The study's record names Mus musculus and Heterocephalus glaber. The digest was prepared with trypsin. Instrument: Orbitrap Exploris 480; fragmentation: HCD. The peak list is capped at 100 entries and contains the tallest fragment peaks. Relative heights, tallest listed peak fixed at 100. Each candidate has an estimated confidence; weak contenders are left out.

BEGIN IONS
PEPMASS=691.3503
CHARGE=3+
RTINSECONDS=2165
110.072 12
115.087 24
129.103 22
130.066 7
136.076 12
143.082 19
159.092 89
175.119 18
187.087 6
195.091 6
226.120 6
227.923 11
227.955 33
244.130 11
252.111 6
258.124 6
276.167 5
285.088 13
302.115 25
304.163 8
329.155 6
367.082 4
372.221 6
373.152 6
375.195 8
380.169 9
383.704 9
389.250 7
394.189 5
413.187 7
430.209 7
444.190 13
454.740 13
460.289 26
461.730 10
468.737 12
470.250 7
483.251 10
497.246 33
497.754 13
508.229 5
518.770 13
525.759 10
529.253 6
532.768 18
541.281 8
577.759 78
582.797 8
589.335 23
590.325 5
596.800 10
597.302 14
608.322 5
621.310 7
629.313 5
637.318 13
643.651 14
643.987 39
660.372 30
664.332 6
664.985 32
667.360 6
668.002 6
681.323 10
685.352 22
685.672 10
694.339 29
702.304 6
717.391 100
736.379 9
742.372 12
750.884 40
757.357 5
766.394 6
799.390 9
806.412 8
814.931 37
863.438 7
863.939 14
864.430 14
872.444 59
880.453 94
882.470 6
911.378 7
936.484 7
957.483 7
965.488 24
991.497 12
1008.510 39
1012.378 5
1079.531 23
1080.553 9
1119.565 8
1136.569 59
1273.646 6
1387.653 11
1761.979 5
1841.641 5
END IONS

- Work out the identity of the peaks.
  175.119	y1 +R
276.167	y2 +T
389.250	y3 +L
460.289	y4 +A
589.335	y5 +E
660.372	y6 +A
717.391	y7 +G
880.453	y8 +Y
1008.510	y9 +Q
1079.531	y10 +A
1136.569	y11 +G
1273.646	y12 +H
637.318	y12(2+)
1387.653	y14 +GG
694.339	y14(2+)
750.884	y15(2+) +I
814.931	y16(2+) +K
872.444	y17(2+) +D
965.488	y18(2+) +W
143.082	b2 +AA
329.155	b3 +W
444.190	b4 +D
936.484	b9
468.737	b9(2+)
497.246	b10(2+) +G
532.768	b11(2+) +A
596.800	b12(2+) +Q
742.372	b15(2+) +YGA
372.221	y3-NH3
863.438	y8-NH3
991.497	y9-NH3
1119.565	y11-NH3
806.412	y16-NH3(2+)
863.939	y17-NH3(2+)
667.360	b6-H2O
115.087	a2
685.352	precursor-H2O(3+)
685.672	precursor-NH3(3+)
244.130	int. DK
252.111	int. GGH
258.124	int. AW
302.115	int. WD
373.152	int. AWD
430.209	int. WDK
110.072	Imm-H
136.076	Imm-Y
159.092	Imm-W
597.302	b12(2+) isotope

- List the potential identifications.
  {"AAWDKIGGHGAQYGAEALTR": "near certain"}

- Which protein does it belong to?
  Hemoglobin subunit alpha (LOC101704581, G5BXY1, Heterocephalus glaber), residues 13 to 32.